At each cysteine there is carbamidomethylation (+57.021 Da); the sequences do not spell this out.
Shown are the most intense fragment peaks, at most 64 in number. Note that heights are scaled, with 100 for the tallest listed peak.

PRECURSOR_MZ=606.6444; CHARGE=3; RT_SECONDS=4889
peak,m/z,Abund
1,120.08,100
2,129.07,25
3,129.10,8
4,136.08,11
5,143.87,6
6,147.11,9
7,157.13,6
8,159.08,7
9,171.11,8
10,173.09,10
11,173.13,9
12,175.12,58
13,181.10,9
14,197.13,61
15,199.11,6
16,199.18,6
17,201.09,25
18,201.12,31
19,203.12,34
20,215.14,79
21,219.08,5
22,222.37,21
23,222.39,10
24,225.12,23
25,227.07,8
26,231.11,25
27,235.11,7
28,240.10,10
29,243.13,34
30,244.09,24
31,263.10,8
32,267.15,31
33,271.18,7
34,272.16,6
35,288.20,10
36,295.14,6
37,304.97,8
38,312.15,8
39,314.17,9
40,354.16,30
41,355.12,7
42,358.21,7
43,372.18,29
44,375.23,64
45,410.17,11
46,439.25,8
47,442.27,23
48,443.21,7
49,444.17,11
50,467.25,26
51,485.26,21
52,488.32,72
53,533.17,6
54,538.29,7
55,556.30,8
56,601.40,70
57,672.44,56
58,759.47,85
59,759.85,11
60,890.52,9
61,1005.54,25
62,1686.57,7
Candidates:
#1 EIEIAEQDMSALISLR 99%
Modified residues: none
Formula: C77H132N20O28S
Calculated monoisotopic mass: 1816.9241 Da
Precursor mass error: -7.0 ppm
Bonds covered: 12 of 15
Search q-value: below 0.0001
Measured neutral mass: 1816.911 Da
Residues whose order the peaks leave open: E1-I2, E6-Q7, D8-M9
Ion assignments: 159.08 [internal SA], 173.09 [internal AE-CO], 173.13 [internal IS-CO], 175.12 [y1], 201.09 [internal AE], 201.12 [internal IS], 215.14 [a2], 219.08 [internal MS], 225.12 [b2-H2O], 243.13 [b2], 244.09 [internal QD], 271.18 [y2-NH3], 288.20 [y2], 314.17 [internal EIA], 354.16 [b3-H2O], 358.21 [y3-NH3], 372.18 [b3], 375.23 [y3], 443.21 [internal EIAE], 467.25 [b4-H2O], 485.26 [b4], 488.32 [y4], 538.29 [b5-H2O], 556.30 [b5], 601.40 [y5], 672.44 [y6], 759.47 [y7], 1005.54 [y9]

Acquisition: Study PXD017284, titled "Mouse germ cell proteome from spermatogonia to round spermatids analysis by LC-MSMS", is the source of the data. The sample is from Mus musculus. Conditions of this sample: material: male germ cells; fraction: fraction 1. Proteolysis: trypsin. Instrument: Q Exactive HF, HCD.